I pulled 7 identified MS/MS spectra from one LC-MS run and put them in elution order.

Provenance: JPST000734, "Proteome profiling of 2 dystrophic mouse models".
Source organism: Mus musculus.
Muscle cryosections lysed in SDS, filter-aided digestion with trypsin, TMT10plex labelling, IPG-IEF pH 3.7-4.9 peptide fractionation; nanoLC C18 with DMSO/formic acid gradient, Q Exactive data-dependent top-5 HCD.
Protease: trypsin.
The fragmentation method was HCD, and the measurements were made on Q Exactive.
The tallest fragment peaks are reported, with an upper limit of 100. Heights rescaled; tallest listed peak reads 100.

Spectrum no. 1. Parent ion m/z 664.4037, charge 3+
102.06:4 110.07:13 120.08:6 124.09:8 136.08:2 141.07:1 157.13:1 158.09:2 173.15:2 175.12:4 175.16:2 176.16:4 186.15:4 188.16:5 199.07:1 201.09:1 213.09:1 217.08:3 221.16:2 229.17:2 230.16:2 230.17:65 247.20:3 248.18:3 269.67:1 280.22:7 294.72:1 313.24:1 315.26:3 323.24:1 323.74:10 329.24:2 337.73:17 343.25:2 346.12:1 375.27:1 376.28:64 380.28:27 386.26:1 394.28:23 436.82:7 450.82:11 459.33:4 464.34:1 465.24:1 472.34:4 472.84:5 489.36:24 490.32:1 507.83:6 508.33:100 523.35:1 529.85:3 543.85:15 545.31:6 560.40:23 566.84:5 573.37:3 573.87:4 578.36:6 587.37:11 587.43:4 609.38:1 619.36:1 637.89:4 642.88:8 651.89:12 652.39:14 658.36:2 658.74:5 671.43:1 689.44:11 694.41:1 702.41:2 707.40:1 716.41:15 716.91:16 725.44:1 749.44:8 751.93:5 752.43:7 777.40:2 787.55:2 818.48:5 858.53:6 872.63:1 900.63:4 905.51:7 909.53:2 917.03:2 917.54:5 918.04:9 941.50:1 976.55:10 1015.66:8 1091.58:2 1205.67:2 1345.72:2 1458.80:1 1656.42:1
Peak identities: y1 376.28 | y2 489.36 | y3 560.40 | y4 689.44 | y5 818.48 | y6 905.51 | y7 976.55 | y8 1091.58 | b1 587.43 | b2++ 337.73 | b3 787.55 | b3++ 394.28 | b4 900.63 | b4++ 450.82 | b5 1015.66 | b5++ 508.33 | b6++ 543.85 | b7++ 587.37 | b8++ 651.89 | b9++ 716.41 | b10++ 751.93 | y2-NH3 472.34 | y4-H2O 671.43 | b7-H2O++ 578.36 | b8-H2O++ 642.88 | b9-H2O++ 707.40 | a4 872.63 | precursor-NH3+++ 658.74 | int SE-H2O 199.07 | int EA 201.09 | int SE 217.08 | int SEE 346.12 | immonium E 102.06 | intact tag 230.17 | b8++ M+1 652.39 | b9++ M+1 716.91 | b10++ M+1 752.43
Suggested sequence: [+229.1629]-K[+229.1629]SLLDASEEAIK[+229.1629] - secure
PTMs: a TMT 6/10/11-plex tag on the N-terminus, a TMT 6/10/11-plex tag on K1 and a TMT 6/10/11-plex tag on K12 | Error: -1.3 ppm | Explained intensity: 69% | Taxon: Mus musculus | Measured neutral mass: 1990.189 Da | Specificity: one end was not made by the enzyme

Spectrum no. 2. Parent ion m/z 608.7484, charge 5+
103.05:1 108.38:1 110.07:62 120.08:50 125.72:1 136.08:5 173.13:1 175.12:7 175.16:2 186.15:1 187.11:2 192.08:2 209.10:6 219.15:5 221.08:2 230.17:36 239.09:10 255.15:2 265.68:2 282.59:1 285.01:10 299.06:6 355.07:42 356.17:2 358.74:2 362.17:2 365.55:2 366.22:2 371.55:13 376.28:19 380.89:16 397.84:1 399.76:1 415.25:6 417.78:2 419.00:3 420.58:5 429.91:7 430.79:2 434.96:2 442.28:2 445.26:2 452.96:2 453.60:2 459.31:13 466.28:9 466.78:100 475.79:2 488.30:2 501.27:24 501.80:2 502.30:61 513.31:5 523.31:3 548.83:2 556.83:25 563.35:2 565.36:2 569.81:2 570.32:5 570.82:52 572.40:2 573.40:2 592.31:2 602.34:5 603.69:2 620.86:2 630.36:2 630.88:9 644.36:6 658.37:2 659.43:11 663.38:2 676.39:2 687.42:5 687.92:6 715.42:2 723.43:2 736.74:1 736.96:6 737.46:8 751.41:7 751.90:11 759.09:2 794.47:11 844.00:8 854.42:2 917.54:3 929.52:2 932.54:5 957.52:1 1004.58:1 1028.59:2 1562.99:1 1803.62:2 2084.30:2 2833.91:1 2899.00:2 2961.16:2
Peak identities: y1 376.28 | y2 523.31 | y4 723.43 | b2++ 358.74 | b4 932.54 | b4++ 466.78 | b5++ 502.30 | b6++ 570.82 | b6+++ 380.89 | b7++ 644.36 | b7+++ 429.91 | b9++ 751.41 | b9+++ 501.27 | y2-CH4SO 459.31 | y3-CH4SO 572.40 | y4-CH4SO 659.43 | int AH 209.10 | int AHF 356.17 | int FVD 362.17 | int K[+229.1629]ED 602.34 | int IK[+229.1629]ED 715.42 | immonium H 110.07 | immonium F 120.08 | intact tag 230.17 | y3-CH4SO M+1 573.40 | b9++ M+1 751.90
Suggested sequence: [+229.1629]-EK[+229.1629]TDAHFVDVIK[+229.1629]EDSLM[+15.9949]K[+229.1629] isolated at M+2 - secure
PTMs: a TMT 6/10/11-plex tag on the N-terminus, a TMT 6/10/11-plex tag on K2, a TMT 6/10/11-plex tag on K12, oxidation on M17 and a TMT 6/10/11-plex tag on K18 | Explained intensity: 63% | Taxon: Mus musculus | Measured neutral mass: 3038.706 Da (M+2 peak)

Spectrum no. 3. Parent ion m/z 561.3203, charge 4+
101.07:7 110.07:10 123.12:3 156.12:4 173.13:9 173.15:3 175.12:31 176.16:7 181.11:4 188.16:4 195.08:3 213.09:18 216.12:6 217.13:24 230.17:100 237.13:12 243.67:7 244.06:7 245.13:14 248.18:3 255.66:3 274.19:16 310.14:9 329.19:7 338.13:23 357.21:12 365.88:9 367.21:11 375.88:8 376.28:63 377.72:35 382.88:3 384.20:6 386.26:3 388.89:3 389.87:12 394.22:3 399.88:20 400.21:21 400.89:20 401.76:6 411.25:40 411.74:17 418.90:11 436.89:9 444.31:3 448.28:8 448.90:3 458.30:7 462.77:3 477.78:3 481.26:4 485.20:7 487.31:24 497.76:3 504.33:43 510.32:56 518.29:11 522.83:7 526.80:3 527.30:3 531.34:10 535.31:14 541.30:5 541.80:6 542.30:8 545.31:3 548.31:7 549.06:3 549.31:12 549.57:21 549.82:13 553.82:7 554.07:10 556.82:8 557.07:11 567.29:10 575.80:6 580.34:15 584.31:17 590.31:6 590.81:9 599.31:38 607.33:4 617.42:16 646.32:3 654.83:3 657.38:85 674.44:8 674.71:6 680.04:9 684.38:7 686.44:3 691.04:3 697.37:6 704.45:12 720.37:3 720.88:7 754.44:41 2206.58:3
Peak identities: y1 376.28 | y2 504.33 | y3 617.42 | y4 704.45 | y7++ 542.30 | y10++ 720.88 | b3++ 401.76 | b4++ 458.30 | b5++ 522.83 | b6++ 580.34 | b8++ 720.37 | y2-NH3 487.31 | y4-H2O 686.44 | y8-H2O++ 590.81 | b7-H2O++ 654.83 | precursor-H2O++++ 556.82 | precursor-NH3++++ 557.07 | immonium Q 101.07 | intact tag 230.17
Suggested sequence: [+229.1629]-SK[+229.1629]QLEDELVSLQK[+229.1629], carrying a calcium ion in place of two protons (+37.947 Da) at an undetermined site - probable
Taxon: Mus musculus | Measured neutral mass: 2241.252 Da

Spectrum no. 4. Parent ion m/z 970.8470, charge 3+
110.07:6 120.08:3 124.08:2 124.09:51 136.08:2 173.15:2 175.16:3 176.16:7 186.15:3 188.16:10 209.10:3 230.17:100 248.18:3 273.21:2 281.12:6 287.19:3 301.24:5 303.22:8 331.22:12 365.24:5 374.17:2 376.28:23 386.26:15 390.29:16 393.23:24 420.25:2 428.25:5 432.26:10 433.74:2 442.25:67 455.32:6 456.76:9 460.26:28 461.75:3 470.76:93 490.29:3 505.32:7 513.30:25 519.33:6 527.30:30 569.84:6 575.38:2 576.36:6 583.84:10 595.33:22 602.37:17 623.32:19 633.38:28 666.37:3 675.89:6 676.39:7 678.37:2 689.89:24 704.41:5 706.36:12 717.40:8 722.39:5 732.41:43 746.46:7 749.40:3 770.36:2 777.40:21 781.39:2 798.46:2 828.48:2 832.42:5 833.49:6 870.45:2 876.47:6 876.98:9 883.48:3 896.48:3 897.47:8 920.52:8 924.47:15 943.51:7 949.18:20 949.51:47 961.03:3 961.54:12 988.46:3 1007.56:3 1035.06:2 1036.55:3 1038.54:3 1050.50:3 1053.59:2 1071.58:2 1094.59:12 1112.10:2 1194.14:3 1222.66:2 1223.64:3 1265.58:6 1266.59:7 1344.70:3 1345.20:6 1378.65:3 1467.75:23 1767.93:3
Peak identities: y1 376.28 | y2 505.32 | y3 576.36 | y4 633.38 | y5 746.46 | y6 833.49 | y7 920.52 | y8 1007.56 | y9 1094.59 | y10 1223.64 | y12 1467.75 | y14++ 961.54 | y15++ 1035.06 | b1 331.22 | b2 460.26 | b3 623.32 | b4 770.36 | b6 988.46 | b2-H2O 442.25 | b4-CH4SO 706.36 | b5-CH4SO 777.40 | b6-CH4SO 924.47 | a1 303.22 | a2 432.26 | a3 595.33 | precursor-CH4SO+++ 949.18 | int PFE 374.17 | int PK[+229.1629]PFE 828.48 | immonium F 120.08 | immonium Y 136.08 | intact tag 230.17 | precursor-CH4SO+++ M+1 949.51
Suggested sequence: [+229.1629]-TEYM[+15.9949]AFPK[+229.1629]PFESSSSLGAEK[+229.1629] isolated at M+1 - secure
PTMs: a TMT 6/10/11-plex tag on the N-terminus, oxidation on M4, a TMT 6/10/11-plex tag on K8 and a TMT 6/10/11-plex tag on K20 | Explained intensity: 48% | Taxon: Mus musculus | Measured neutral mass: 2909.519 Da (M+1 peak)

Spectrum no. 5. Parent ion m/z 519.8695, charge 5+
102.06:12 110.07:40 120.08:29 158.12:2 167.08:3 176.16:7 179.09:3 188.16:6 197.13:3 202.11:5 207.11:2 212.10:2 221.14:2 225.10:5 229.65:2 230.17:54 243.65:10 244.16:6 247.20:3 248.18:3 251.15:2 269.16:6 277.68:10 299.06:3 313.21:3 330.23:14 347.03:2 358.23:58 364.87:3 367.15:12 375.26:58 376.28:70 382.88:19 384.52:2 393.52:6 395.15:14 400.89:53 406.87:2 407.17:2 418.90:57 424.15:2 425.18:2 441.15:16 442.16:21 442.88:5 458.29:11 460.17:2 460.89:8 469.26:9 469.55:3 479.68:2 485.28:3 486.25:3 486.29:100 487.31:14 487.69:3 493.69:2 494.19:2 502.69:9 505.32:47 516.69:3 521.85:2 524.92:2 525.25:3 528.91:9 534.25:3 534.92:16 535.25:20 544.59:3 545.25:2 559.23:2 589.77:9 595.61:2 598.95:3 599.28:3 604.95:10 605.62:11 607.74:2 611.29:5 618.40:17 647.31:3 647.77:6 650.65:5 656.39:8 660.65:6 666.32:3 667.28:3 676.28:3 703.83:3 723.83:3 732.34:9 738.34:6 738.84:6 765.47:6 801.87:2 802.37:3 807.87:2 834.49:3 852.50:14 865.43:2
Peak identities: y1 376.28 | y2 505.32 | y3 618.40 | y4 765.47 | y5 852.50 | y15+++ 647.31 | y16+++ 666.32 | b1 358.23 | b2 486.29 | b4 656.39 | y2-H2O 487.31 | y2-H2O++ 244.16 | y5-H2O 834.49 | b2-NH3 469.26 | a1 330.23 | a2 458.29 | int PN 212.10 | int SH 225.10 | int HL 251.15 | immonium E 102.06 | immonium H 110.07 | immonium F 120.08 | intact tag 230.17
Suggested sequence: [+229.1629]-QQLGPNSGEVESHLSFLEK[+229.1629] with a calcium ion in place of two protons (+37.947 Da) (unlocalised) - probable
Taxon: Mus musculus | Measured neutral mass: 2594.311 Da

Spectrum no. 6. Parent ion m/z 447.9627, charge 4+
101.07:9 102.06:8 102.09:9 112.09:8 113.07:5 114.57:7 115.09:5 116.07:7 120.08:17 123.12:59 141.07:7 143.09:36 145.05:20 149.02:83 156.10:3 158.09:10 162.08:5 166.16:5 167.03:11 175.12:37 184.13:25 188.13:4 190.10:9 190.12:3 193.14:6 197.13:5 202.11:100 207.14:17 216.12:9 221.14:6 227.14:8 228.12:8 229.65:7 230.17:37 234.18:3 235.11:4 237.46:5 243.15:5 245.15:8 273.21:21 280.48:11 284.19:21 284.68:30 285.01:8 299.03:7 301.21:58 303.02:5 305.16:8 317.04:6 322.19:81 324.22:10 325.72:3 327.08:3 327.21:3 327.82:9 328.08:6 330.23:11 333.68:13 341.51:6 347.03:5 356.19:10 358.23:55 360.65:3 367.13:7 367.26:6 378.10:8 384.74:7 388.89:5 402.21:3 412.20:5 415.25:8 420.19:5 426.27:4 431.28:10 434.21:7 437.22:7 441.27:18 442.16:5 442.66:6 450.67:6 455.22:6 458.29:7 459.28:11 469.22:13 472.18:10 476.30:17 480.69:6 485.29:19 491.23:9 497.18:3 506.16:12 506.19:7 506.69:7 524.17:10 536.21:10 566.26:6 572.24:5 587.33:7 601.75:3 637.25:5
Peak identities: y1 175.12 | y2 322.19 | y3 437.22 | y4 566.26 | y5++ 367.13 | y7++ 480.69 | y9++ 601.75 | b1 301.21 | b2 358.23 | b3 459.28 | b4 587.33 | y1-NH3 158.09 | y2-NH3 305.16 | y3-NH3 420.19 | y7-NH3++ 472.18 | y8-H2O++ 536.21 | b3-H2O 441.27 | a1 273.21 | a2 330.23 | a3 431.28 | int ENIE[+37.9469] 524.17 | immonium Q 101.07 | immonium E 102.06 | immonium R-NH3 112.09 | immonium F 120.08 | intact tag 230.17
Suggested sequence: [+229.1629]-AGTQIENIEEDFR with a calcium ion in place of two protons (+37.947 Da) (unlocalised) - probable
Measured neutral mass: 1787.822 Da

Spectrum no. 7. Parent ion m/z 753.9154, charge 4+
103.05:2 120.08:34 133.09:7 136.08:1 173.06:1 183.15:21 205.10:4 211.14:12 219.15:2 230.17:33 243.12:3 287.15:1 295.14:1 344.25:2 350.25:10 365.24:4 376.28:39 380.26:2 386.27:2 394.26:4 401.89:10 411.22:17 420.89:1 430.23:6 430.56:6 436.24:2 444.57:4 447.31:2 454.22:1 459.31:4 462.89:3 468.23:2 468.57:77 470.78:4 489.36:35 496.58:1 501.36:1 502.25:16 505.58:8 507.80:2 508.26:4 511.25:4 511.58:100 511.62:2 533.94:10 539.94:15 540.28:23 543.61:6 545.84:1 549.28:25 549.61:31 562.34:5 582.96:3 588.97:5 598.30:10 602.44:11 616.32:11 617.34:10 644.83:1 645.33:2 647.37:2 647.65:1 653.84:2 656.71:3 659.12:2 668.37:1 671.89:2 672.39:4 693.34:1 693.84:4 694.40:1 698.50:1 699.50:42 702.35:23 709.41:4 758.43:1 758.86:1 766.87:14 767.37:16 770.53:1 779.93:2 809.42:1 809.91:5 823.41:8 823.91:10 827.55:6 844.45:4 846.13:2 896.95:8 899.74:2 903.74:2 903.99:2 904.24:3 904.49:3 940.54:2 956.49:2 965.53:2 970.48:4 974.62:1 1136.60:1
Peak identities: y1 376.28 | y2 489.36 | y3 602.44 | y4 699.50 | y4++ 350.25 | y5 770.53 | y6 827.55 | y7 974.62 | b1 386.27 | b6 940.54 | b6++ 470.78 | b9++ 616.32 | b9+++ 411.22 | b10++ 644.83 | b10+++ 430.23 | b11++ 702.35 | b11+++ 468.57 | b12++ 766.87 | b12+++ 511.58 | b13++ 823.41 | b13+++ 549.28 | b14++ 896.95 | b14+++ 598.30 | b15++ 970.48 | b11-H2O++ 693.34 | b11-NH3++ 693.84 | int GD 173.06 | int PL-CO 183.15 | int FG 205.10 | int PL 211.14 | int FF 295.14 | immonium F 120.08 | intact tag 230.17 | b10+++ M+1 430.56 | b13+++ M+1 549.61 | b10++ M+1 645.33 | b12++ M+1 767.37 | b13++ M+1 823.91
Suggested sequence: [+229.1629]-RPQTVEGD[-18.0106]HGDEIFFVFGAPLLK[+229.1629] - probable
PTMs: a TMT 6/10/11-plex tag on the N-terminus, dehydration on D8 and a TMT 6/10/11-plex tag on K23 | Error: +1.7 ppm | Explained intensity: 73% | Taxon: Mus musculus | Measured neutral mass: 3011.632 Da